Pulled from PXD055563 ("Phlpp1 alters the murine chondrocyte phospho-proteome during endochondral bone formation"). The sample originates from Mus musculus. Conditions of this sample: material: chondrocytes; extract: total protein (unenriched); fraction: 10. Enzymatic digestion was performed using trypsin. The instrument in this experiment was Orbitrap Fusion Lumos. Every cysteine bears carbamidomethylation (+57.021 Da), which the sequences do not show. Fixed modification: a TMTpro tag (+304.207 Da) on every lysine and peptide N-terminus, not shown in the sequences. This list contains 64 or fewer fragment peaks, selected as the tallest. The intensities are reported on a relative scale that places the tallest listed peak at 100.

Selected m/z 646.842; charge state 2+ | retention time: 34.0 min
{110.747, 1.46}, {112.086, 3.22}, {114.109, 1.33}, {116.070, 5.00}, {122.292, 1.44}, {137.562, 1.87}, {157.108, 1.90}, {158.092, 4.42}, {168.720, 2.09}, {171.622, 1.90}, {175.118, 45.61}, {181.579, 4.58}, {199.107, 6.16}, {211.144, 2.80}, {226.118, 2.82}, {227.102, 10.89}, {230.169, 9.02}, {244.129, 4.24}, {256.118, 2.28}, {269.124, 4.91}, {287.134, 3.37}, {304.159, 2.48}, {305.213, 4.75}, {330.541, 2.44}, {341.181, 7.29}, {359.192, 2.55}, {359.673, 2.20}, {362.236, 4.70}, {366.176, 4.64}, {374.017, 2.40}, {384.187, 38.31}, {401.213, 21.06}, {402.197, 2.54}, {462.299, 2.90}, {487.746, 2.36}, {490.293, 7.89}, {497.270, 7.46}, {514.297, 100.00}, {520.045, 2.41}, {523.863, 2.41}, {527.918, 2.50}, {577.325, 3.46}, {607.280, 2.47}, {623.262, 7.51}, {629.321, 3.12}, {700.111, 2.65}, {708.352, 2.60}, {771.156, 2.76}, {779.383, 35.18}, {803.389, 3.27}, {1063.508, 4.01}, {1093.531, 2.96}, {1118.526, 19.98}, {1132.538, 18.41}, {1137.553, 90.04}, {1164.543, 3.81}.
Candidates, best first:
1. GQSSDLPER (very high)
Mods: only the fixed ones
Formula: C47[13C]7H90N14[15N]2O20
Calculated mass: 1291.6693 Da
Matched intensity: 58%
Bond coverage: 8 of 8
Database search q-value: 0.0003
Source protein: Actin-related protein 8 (Actr8, Q8R2S9)
Protein positions: 457-465
Order not fixed by the main ion series: none
Annotation:
175.118  y1
304.159  y2
401.213  y3
514.297  y4
629.321  y5
803.389  y7
402.197  y7++
362.236  b1
490.293  b2
577.325  b3
779.383  b5
157.108  y1-H2O
158.092  y1-NH3
287.134  y2-NH3
384.187  y3-NH3
497.270  y4-NH3
462.299  a2
199.107  PE-CO internal
211.144  LP internal
227.102  PE internal
112.086  immonium R-NH3
305.213  tag ion